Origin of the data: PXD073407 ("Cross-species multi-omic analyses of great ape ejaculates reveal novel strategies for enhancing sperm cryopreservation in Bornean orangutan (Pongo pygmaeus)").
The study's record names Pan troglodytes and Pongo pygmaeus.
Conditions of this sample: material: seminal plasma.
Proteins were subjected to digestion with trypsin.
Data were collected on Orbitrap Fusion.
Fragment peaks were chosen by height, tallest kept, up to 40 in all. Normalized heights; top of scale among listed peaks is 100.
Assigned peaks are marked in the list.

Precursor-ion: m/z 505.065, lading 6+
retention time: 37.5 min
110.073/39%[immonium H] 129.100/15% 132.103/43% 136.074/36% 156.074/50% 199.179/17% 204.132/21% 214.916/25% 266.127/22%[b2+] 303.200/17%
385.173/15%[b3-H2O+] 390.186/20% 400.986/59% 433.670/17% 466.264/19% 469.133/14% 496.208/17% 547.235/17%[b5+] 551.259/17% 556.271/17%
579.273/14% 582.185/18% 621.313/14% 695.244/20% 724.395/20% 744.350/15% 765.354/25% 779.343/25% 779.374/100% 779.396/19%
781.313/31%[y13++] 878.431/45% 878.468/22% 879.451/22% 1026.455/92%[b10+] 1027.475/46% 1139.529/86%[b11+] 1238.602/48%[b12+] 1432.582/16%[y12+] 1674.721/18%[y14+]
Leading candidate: HQHGSHGGLDIVIIEEEDDSDHHLAQH
Confidence: probable
Modified residues: none | Backbone bonds with an ion: 8 of 26 | Observed mass: 3024.346 Da | Specificity: one end was not made by the enzyme | Stretches of unproven order: H1-Q2, H3-S5, H6-D10, E16-H27